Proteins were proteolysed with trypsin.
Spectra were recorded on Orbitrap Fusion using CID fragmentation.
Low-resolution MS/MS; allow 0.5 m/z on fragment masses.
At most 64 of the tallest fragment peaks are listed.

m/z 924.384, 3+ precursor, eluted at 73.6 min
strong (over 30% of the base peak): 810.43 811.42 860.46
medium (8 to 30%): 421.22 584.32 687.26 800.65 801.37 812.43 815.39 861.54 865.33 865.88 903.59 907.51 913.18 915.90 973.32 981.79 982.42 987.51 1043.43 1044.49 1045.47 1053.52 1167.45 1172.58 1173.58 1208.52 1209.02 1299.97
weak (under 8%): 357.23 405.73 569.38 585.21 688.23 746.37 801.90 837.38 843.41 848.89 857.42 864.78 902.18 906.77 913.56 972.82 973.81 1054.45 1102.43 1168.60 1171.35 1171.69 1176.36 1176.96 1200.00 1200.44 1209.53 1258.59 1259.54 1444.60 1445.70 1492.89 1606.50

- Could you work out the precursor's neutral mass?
  With 1.00728 as the proton mass, (m/z − 1.00728) × 3 = 2770.130 Da.

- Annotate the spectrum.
  421.22 y3, 584.32 y4, 810.43 y6, 405.73 y6^2, 1053.52 y8, 1167.45 y9, 800.65 y13^2, 865.33 y15^2, 1102.43 y19^2, 357.23 b3, 569.38 b5, 857.42 b8, 1043.43 b9, 1258.59 b12, 1444.60 b14, 981.79 b18^2, 907.51 y7-NH3, 585.21 y4 isotope, 811.42 y6 isotope, 1054.45 y8 isotope, 1168.60 y9 isotope, 1259.54 b12 isotope

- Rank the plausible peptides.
  DLKPDC[+57.0215]AGWGASGEC[+57.0215]NENPEYM[+15.9949]VR, probability 99%

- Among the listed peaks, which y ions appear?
  y3, y4, y6, y8, y9, y13, y15 and y19.

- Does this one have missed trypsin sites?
  No missed cleavages.

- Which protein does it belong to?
  ShKT domain-containing protein (AB1Y20_021175, A0AB34JKS4), residues 102 to 125.